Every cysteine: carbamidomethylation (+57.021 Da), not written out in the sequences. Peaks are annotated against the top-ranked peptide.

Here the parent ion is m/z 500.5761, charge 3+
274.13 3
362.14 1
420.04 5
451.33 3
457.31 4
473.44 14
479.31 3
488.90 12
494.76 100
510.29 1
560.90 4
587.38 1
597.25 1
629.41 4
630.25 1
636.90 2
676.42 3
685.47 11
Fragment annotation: 597.25 (y4); 560.90 (y8²⁺); 629.41 (y9²⁺ +H); 494.76 (precursor-H2O³⁺)
ID: EIHTYMKM[+15.9949]FQR (confidence 0.90); alternatively EIHTYM[+15.9949]KMFQR (confidence 0.10)
Localization is not certain.
Molecular formula: C66H102N18O18S2 | Monoisotopic mass: 1498.7061 Da | Precursor mass error: +0.3 ppm | Observed mass: 1498.706 Da | Residues the ladder does not order: E1-I2, T4-K7, M8-R11

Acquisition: Fragment spectra were generated by CID and measured on Orbitrap Fusion ETD. Expect fragment mass errors of up to 0.5 m/z. Source: synthetic peptides.